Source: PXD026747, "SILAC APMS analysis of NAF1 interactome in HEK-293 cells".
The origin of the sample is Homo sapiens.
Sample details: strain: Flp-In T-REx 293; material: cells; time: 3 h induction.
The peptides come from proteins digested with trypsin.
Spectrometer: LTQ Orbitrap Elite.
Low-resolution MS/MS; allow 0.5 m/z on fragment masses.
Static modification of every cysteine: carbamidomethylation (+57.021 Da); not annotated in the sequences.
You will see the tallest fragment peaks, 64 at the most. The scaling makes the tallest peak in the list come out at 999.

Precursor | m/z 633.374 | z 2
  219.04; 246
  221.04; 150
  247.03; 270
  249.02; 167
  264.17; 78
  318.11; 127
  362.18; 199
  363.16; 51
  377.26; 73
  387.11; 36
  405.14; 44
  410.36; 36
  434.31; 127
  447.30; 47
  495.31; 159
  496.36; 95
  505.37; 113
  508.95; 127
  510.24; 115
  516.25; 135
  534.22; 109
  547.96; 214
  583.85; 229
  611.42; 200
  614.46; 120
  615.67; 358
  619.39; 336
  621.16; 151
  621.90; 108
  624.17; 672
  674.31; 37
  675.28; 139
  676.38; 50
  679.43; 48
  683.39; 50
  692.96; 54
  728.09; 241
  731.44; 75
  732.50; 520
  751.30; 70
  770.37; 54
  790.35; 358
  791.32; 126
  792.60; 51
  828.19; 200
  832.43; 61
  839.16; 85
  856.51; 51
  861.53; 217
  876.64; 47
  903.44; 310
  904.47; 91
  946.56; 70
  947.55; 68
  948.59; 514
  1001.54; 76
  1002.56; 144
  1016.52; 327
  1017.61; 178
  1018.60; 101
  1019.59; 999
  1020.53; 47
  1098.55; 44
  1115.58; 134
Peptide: VFASELNAGIIK[Label:2H(4)], firm, 99%
Modified residues: a SILAC label on K12; Chemical formula: C58H92[2H]4N14O17; Intensity explained: 51%; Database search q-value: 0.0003; Organism: Homo sapiens
Marked peaks: 1019.59 = y10 | 624.17 = precursor-H2O++ | 732.50 = y7 | 948.59 = y9 | 619.39 = y6 | 247.03 = b2 | 219.04 = a2 | 583.85 = y11++ | 861.53 = y8 | 1002.56 = b10 | 516.25 = b5-H2O | 1115.58 = b11 | 318.11 = b3 | 434.31 = y4 | 510.24 = y10++ | 505.37 = y5 | 534.22 = b5 | 264.17 = y2 | 1001.54 = y10-H2O | 832.43 = b8 | 1020.53 = y10 isotope | 1098.55 = b11-NH3 | 405.14 = b4 | 387.11 = b4-H2O